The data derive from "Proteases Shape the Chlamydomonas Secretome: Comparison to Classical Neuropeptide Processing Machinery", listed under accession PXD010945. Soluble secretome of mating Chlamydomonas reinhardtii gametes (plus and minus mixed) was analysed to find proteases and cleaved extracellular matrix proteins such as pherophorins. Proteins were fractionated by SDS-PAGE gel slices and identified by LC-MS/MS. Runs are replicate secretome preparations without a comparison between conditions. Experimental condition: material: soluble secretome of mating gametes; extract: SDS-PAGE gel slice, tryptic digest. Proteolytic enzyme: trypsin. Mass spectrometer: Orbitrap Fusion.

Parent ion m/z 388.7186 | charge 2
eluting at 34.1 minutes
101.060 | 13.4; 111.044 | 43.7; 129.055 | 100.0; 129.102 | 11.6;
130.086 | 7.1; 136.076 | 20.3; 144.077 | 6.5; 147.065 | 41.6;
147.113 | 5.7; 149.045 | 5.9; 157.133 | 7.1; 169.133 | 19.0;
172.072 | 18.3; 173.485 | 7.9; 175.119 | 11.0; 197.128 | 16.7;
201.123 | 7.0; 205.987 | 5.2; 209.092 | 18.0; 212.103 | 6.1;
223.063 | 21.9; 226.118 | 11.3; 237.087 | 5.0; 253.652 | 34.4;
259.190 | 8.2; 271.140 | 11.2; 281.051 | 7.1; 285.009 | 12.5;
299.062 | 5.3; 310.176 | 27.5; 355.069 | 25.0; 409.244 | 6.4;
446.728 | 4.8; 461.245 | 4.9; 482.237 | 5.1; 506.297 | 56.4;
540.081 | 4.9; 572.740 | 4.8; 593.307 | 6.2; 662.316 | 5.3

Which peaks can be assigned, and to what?
147.113 y1 +K, 310.176 y2 +Y, 409.244 y3 +V, 506.297 y4 +P, 253.652 y4^2, 172.072 b2 +NG, 271.140 b3 +V, 129.102 y1-H2O, 130.086 y1-NH3, 144.077 a2, 136.076 imm. Y

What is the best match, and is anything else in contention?
NGVPVYK, probability 0.99

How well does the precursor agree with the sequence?
theoretical_mz=388.7187; error=-0.2 ppm.

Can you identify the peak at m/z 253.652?
The ion y4^2 accounts for m/z 253.652: the last 4 residues (PVYK), charge 2+.